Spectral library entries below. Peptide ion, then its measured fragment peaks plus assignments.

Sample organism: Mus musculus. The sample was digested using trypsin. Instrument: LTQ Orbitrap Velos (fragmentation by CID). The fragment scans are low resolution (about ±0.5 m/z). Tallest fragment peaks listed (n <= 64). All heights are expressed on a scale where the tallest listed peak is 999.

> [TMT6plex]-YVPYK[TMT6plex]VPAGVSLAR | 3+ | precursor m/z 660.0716
744.26 999 y12++
912.75 719
911.73 672
605.50 593
604.87 569 b6++
770.42 546 y8
555.58 510 b5++
910.82 335
793.90 327 y13++
902.80 292 b13++
771.47 264 y8 iso1
649.40 250
492.32 249 b2
628.36 247
717.73 219 b9++
651.47 210
646.37 200
810.79 200 b11++
393.20 195 b1
590.72 192
639.10 184
875.59 174
654.51 172
867.25 167 b12++
767.60 160
801.79 134
745.13 133
626.93 130
645.52 129
642.55 127
591.45 119
913.48 118
640.40 116
695.31 113 y11++
572.45 107
903.72 105
689.52 99
230.25 96
603.42 96
464.30 96 a2 or y11+++
648.52 95
858.46 93
613.99 88 y10++
869.53 87 y9
636.33 85
752.60 84
493.39 83 b2 iso1
570.08 82
874.82 81
783.39 80
602.42 80 y6
802.58 80
541.63 78
632.25 77
797.60 76
622.86 76
674.64 72
753.42 71
643.40 69
811.56 69
870.44 69
618.38 69
394.27 68 b1 iso1
857.70 68
Assignment confidence: confident, 99%

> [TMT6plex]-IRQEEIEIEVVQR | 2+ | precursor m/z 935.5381
905.56 999
926.88 848 p-H2O++
918.40 786
1369.66 684 b9
685.55 611 b9++
1127.57 589 b7
734.98 570 b10++
743.43 568 y6
1695.85 520 b12
985.52 507 y8
1114.55 423 y9
892.40 417
756.40 412 b4
501.25 376 y4
885.48 361 b5
1371.68 338 y11
857.38 334
914.54 326
848.64 259 b12++
906.44 245
858.38 225
919.58 224
1567.84 218 b11
1468.77 211 b10
686.41 206
1370.67 180 b9 iso1
457.44 174
1697.87 170
784.52 170 b11++
1354.80 164
499.39 152 b2
564.21 147
1243.65 143 y10
621.03 142 b8++
1353.58 142 y11-H2O
1096.64 140 y9-H2O
1341.79 140
744.45 128 y6 iso1
1667.90 125 a12
893.44 124
728.51 123
627.43 120 b3
896.53 118
1115.60 111 y9 iso1
915.47 110
927.81 107
1240.64 105 b8
872.43 103 y7
1713.91 98
1225.62 98 y10-H2O
1128.66 98 b7 iso1
650.43 95
868.54 92 b5-NH3
757.51 91 b4 iso1
849.44 90
998.59 90 b6
1568.86 88 b11 iso1
1696.73 77 b12 iso1
1655.82 76
886.43 74 b5 iso1
986.43 71 y8 iso1
1110.48 70 b7-NH3
764.49 68 y12++
402.27 67 y3
Assignment confidence: confident, 99%

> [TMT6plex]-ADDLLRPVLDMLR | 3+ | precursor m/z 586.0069
669.50 999 b10++
613.53 799 y10++
529.37 488
531.29 430 b3
571.95 418
657.70 390
419.26 356 y3
576.96 326
670.98 308 y11++
843.45 258 y7
457.30 250 b6++
734.97 241 b11++
791.50 231 b12++
376.29 228
520.34 181
801.15 180
800.02 156
536.42 151
416.20 130 b2
644.33 113 b4
563.00 106
802.08 103
569.18 97
568.29 95
442.24 94
764.18 88
690.71 85
489.36 83
558.35 77
479.75 74
528.47 73
618.40 72
491.57 68
691.70 67
807.52 67
443.22 64
541.27 63
500.49 62 y8++
958.41 62
844.41 61 y7 iso1
574.86 60
634.32 60
571.01 60
608.37 59
513.28 58 b3-H2O
757.33 57 b5
473.18 57
777.53 57
530.39 56
515.23 56
572.88 53
633.58 52
437.15 51
1057.50 48
521.07 47
647.41 45 y5
577.94 45
574.12 44
622.49 43
617.53 41
621.74 40
343.14 40
230.18 37
471.54 37
Assignment confidence: confident, 99%